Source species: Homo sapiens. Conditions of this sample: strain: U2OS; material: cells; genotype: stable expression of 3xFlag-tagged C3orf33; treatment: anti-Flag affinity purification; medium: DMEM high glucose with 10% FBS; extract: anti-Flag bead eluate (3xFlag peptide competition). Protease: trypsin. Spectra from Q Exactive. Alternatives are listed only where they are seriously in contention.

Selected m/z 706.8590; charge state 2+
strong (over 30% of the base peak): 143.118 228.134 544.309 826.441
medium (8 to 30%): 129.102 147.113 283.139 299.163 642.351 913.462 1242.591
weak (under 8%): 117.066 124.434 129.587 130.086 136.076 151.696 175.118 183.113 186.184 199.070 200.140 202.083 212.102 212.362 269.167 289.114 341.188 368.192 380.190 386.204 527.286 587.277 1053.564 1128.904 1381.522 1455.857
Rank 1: (cam)-LGASNSPGQPNSVK
Certainty: 70%
Precursor neutral mass: 1411.703 Da
Identified fragments: 147.11 = y1 +K | 544.31 = y5 | 826.44 = y8 +PGQ | 228.13 = b2 +(cam)-LG | 386.20 = b4 +AS | 587.28 = b6 +NS | 129.10 = y1-H2O | 130.09 = y1-NH3 | 527.29 = y5-NH3 | 368.19 = b4-H2O | 143.12 = a1 | 200.14 = a2 | 202.08 = int. SN | 212.10 = int. PN | 283.14 = int. PGQ | 289.11 = int. SNS | 380.19 = int. PGQP